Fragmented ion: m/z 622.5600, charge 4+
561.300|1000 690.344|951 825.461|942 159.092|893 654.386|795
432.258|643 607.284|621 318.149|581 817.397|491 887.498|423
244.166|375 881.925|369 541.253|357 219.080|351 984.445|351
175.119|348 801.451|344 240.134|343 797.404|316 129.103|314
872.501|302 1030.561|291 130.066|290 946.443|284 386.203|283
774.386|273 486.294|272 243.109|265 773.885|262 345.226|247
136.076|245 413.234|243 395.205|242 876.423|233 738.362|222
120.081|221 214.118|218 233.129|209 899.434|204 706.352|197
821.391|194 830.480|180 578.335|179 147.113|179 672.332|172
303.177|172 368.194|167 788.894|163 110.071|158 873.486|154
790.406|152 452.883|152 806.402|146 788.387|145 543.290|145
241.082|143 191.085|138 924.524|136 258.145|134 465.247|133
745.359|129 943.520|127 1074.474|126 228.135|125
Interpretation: EKQPLEESASRAPSTWEESGLR
Confidence: high, 99%
Precursor mass error: +2.9 ppm; Organism: Homo sapiens; Precursor neutral mass: 2486.211 Da; Order taken from the database: E1-K2, P4-L5, S10-T15, G20-L21
Fragment matches: immonium W at 159.092, y1 at 175.119, b4-H2O++ at 233.129, b2-H2O at 240.134, b2 at 258.145, y3 at 345.226, b3-H2O at 368.194, b3 at 386.203, y4 at 432.258, b4-H2O at 465.247, y5-H2O at 543.290, y5 at 561.300, b5-H2O at 578.335, y6-H2O at 672.332, y6 at 690.344, y13++ at 738.362, y14++ at 773.885, y14++ M+1 at 774.386, b15-H2O++ at 797.404, b15++ at 806.402, y15++ at 817.397, y7 at 876.423, y16++ at 881.925, b16++ at 899.434, y17++ at 946.443

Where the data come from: The sample is from Homo sapiens. The proteins were cleaved with trypsin. Frag. method: HCD.